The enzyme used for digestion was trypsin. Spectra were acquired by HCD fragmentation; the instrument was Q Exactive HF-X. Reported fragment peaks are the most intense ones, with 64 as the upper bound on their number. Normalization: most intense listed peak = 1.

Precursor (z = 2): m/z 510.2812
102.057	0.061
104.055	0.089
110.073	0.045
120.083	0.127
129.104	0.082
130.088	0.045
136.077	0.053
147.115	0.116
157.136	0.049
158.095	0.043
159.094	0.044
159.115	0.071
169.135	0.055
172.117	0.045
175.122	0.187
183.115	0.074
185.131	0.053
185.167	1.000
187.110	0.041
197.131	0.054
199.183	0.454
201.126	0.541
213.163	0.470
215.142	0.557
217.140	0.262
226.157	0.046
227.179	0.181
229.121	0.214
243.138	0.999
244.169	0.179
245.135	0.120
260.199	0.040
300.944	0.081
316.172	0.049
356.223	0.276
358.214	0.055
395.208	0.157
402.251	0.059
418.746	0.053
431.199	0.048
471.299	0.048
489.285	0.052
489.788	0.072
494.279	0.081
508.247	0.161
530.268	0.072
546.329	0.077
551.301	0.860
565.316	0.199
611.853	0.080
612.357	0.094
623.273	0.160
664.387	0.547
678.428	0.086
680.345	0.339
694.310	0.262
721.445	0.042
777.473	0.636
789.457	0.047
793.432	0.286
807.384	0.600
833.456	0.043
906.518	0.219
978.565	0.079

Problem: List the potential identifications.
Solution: IVLADMMAR
Confidence: 99%
Runners-up: -

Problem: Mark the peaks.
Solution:
104.06 immonium M
158.10 y1-17
175.12 y1
185.17 a2
213.16 b2
431.20 int(LADM)
508.25 y4
623.27 y5
694.31 y6

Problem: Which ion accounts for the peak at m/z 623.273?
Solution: The annotation at m/z 623.273 is y5, which stands for the last 5 residues (DMMAR), charge 1+.

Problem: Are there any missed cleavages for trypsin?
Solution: There are none.